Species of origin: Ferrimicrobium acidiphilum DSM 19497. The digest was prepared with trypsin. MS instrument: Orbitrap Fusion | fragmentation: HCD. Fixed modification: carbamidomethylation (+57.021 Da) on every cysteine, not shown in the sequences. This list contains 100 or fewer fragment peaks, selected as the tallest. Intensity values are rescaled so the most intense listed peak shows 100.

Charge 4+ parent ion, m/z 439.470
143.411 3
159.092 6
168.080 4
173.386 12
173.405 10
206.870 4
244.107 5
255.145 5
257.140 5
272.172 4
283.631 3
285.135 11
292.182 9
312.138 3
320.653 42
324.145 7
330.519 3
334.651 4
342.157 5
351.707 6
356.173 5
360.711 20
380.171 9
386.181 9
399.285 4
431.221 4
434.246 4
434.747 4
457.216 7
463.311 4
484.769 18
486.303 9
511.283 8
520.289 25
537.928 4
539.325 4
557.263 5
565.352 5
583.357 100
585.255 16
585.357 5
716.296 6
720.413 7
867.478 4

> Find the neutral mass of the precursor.
Neutral mass: 1753.851 Da; formula: (m/z − 1.00728) × 4.

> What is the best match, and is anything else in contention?
GFHWGMATFHPTLPR
Conf.: near certain

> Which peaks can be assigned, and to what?
y2	272.172
y4	486.303
y5	583.357
y5++	292.182
y6	720.413
y6++	360.711
y7	867.478
y7++	434.246
y8++	484.769
y9++	520.289
b3	342.157
b5	585.255
b6	716.296
y2-NH3	255.145
y5-H2O	565.352
y6-H2O++	351.707
y9-H2O++	511.283
b3-H2O	324.145
a5	557.263
internal WG	244.107
internal FH-CO	257.140
internal FH	285.135
internal TFH	386.181
internal ATFH	457.216
imm(W)	159.092
y7++ isotope	434.747

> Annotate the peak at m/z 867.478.
The identity of the m/z 867.478 peak is y7: the last 7 residues (FHPTLPR), charge 1+.

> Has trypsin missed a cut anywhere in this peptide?
None.

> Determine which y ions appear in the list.
y2, y4, y5, y6, y7, y8 and y9.

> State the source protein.
Putative oxidoreductase (FEAC_05060, A0A0D8FWX2), residues 297 to 311.